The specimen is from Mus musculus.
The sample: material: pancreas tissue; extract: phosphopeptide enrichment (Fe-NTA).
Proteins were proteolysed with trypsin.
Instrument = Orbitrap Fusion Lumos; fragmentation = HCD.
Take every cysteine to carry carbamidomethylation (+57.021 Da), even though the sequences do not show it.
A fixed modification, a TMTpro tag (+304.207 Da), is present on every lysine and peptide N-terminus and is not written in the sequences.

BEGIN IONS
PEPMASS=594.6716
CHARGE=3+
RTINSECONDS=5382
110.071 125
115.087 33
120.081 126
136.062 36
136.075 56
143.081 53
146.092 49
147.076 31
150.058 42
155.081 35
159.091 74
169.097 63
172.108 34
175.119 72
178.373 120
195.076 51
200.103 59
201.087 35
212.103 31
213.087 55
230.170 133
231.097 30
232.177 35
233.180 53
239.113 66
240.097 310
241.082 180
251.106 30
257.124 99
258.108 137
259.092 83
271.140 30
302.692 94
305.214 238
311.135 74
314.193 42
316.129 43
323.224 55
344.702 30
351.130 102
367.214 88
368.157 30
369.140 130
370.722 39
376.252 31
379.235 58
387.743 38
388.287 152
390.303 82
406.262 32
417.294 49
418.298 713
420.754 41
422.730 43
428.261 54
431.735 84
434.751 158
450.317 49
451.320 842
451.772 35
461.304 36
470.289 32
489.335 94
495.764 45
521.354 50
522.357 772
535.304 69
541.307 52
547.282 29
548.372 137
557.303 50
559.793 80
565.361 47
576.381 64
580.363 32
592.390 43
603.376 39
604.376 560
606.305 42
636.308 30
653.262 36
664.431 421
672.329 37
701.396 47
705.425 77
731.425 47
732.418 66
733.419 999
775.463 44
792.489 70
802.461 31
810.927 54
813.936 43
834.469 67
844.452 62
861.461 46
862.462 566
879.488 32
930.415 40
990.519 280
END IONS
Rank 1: LWEEQQAAAK (high, 99%)
PTMs: only the fixed ones | Molecular formula: C68[13C]14H130N16[15N]4O23 | Mass error: -2.2 ppm | Bond coverage: 8 of 9 | Neutral mass: 1780.993 Da
Labelled peaks: 733.419 (b3), 451.320 (y1), 522.357 (y2), 418.298 (b1), 862.462 (b4), 604.376 (b2), 664.431 (y4), 240.097 (internal EQ-H2O), 990.519 (b5), 305.214 (cleaved tag), 241.082 (internal EE-H2O), 258.108 (internal EQ), 257.124 (internal QQ), 259.092 (internal EE), 390.303 (a1), 705.425 (a3), 159.091 (imm(W)), 792.489 (y5), 834.469 (a4), 576.381 (a2), 844.452 (b4-H2O), 200.103 (internal QA), 143.081 (internal AA), 775.463 (y5-NH3), 316.129 (internal WE), 172.108 (internal QA-CO), 115.087 (internal AA-CO), 271.140 (internal QAA), 231.097 (internal EE-CO)